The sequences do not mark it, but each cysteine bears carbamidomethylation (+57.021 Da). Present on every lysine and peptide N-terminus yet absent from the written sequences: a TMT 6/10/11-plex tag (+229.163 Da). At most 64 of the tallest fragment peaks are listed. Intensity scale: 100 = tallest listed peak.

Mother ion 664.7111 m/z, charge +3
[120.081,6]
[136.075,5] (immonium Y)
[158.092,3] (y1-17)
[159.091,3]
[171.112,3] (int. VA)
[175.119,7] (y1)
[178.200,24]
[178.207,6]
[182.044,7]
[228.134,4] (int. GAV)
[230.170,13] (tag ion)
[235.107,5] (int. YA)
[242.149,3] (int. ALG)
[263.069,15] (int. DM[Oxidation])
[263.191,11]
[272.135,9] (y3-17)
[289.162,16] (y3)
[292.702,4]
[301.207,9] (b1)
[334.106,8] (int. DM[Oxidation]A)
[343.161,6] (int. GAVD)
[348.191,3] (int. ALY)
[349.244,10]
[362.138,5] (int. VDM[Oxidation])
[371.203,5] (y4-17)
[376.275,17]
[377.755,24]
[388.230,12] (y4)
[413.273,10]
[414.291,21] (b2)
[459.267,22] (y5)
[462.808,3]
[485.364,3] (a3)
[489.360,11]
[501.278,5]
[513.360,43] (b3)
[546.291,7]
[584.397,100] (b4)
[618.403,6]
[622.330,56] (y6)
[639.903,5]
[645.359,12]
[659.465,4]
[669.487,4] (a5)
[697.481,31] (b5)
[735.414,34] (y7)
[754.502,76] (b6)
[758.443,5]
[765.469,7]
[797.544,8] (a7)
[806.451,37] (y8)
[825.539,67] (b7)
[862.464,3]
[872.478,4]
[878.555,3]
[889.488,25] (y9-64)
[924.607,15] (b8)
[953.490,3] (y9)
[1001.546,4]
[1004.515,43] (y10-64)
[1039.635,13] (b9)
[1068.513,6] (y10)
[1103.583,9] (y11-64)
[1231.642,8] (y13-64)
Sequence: ALVALGAVDM[Oxidation]ALYAVGGR, secure, 99%
Modifications: oxidation on M10
Mass error: +1.9 ppm
Bonds covered: 16 of 17
Measured neutral mass: 1991.111 Da
Residues the ladder does not order: none

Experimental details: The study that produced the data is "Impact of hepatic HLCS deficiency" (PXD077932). The sample under study is from Mus musculus. Liver lysed in 8 M urea/TEAB, digested with LysC and trypsin, TMT 10-plex labelled, basic pH reverse-phase fractionation into 24 fractions, each run 2 h on Easy nLC 1200 with Orbitrap Fusion Lumos, HCD MS2. Experimental condition: run type: fraction series; material: liver; genotype: Hlcs floxed; time: 24 h fasted; tmt mix: eGFP-injected control and iCre-injected Hlcs liver knockout; fraction: 24. The protease here was trypsin. Instrument and fragmentation method: Orbitrap Fusion Lumos, HCD.